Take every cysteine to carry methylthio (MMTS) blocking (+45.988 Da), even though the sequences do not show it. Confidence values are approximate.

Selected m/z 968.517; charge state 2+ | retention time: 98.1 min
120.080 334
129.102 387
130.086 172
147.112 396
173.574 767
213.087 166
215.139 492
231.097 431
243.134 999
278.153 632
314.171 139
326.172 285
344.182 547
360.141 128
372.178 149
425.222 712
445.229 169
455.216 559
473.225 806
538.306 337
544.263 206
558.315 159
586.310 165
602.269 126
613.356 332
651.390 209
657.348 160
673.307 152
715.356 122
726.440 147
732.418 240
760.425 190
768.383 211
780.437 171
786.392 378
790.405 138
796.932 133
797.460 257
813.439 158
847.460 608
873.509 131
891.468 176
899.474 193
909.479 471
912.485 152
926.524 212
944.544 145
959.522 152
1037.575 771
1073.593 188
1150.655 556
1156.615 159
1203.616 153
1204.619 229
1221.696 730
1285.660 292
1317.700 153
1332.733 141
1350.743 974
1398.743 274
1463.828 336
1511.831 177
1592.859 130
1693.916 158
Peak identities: 147.11 = y1 +K, 278.15 = y2 +M, 425.22 = y3 +F, 538.31 = y4 +L, 651.39 = y5 +L, 780.44 = y6 +E, 909.48 = y7 +E, 1037.58 = y8 +K, 1150.66 = y9 +L, 1221.70 = y10 +A, 1350.74 = y11 +E, 1463.83 = y12 +I, 732.42 = y12++, 1592.86 = y13 +E, 796.93 = y13++, 1693.92 = y14 +T, 847.46 = y14++, 243.13 = b2 +LE, 344.18 = b3 +T, 473.23 = b4 +E, 586.31 = b5 +I, 715.36 = b6 +E, 786.39 = b7 +A, 899.47 = b8 +L, 1156.62 = b10 +KE, 1285.66 = b11 +E, 1398.74 = b12 +L, 1511.83 = b13 +L, 129.10 = y1-H2O, 130.09 = y1-NH3, 891.47 = y7-H2O, 1332.73 = y11-H2O, 326.17 = b3-H2O, 455.22 = b4-H2O, 768.38 = b7-H2O, 215.14 = a2, 445.23 = a4, 558.32 = a5, 959.52 = precursor-H2O++, 213.09 = int ET-H2O, 231.10 = int ET, 314.17 = int IEA, 360.14 = int ETE, 372.18 = int EIE, 120.08 = F immonium
Candidates, best first: {"LETEIEALKEELLFMK": "99%"}
Calculated monoisotopic mass: 1935.0275 Da; Intensity explained: 80%; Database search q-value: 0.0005; Taxon: Mus musculus; Measured neutral mass: 1935.019 Da

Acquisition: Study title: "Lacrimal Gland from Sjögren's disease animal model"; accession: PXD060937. Sample organism: Mus musculus. The sample: material: lacrimal gland; strain: BALB/c; health: healthy control; time: 38 weeks of age; extract: urea lysate, S-Trap tryptic digest. Protease: trypsin. Acquisition: HCD on Orbitrap Fusion ETD.